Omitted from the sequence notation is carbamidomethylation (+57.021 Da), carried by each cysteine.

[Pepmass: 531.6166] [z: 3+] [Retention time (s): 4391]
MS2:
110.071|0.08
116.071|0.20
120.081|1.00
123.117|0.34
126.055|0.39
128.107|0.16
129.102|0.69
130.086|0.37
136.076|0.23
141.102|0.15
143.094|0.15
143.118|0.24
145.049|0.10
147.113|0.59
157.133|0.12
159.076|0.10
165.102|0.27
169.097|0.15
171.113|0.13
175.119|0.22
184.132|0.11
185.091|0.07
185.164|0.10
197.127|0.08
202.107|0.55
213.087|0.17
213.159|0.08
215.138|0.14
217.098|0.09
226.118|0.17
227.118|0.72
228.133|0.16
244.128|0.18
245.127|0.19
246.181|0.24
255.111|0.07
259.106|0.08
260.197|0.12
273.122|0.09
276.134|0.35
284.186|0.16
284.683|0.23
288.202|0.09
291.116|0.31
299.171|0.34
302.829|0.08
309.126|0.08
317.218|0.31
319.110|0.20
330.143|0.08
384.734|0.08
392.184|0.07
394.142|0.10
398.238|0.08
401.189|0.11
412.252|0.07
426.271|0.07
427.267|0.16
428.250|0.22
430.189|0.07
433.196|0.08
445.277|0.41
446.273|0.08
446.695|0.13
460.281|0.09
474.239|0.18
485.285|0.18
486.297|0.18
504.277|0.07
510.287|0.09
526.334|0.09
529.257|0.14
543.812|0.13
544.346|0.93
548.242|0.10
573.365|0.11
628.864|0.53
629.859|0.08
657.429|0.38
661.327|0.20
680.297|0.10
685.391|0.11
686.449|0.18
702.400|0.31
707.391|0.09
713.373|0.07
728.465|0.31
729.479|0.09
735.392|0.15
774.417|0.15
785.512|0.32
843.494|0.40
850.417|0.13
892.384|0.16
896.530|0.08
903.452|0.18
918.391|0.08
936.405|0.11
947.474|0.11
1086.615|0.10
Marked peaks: 147.113 y1, 246.181 y2, 317.218 y3, 445.277 y4, 544.346 y5, 657.429 y6, 728.465 y7, 843.494 y8, 486.297 y9++, 1086.615 y10, 543.812 y10++, 628.864 y12++, 702.400 y13++, 394.142 b3, 433.196 b7++, 936.405 b8, 129.102 y1-H2O, 130.086 y1-NH3, 427.267 y4-H2O, 428.250 y4-NH3, 273.122 b2-CH4SO, 319.110 b2-H2O, 330.143 b3-CH4SO, 309.126 a2, 510.287 parent-CH4SO+++, 299.171 int VQA, 398.238 int VQAV, 412.252 int AIVQ, 120.081 F immonium
Peptide: (ac)-M(ox)FGIDKDAIVQAVK, probability 90%
Mods: acetylation on the N-terminus and oxidation on M1; Theoretical neutral mass: 1591.8280 Da; Intensity explained: 43%; Cleavages seen: 13 of 13; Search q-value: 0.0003; Source protein: Transketolase (Tkt, P40142); Protein positions: 604-617; Protein's organism: Mus musculus; Precursor neutral mass: 1591.828 Da; Stretches of unproven order: none

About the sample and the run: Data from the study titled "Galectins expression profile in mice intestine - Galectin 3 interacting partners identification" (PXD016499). Organism: Mus musculus. Experimental condition: strain: C57BL/6; material: jejunum enterocytes. Peptides were produced with trypsin as the protease. Spectra were acquired by HCD fragmentation.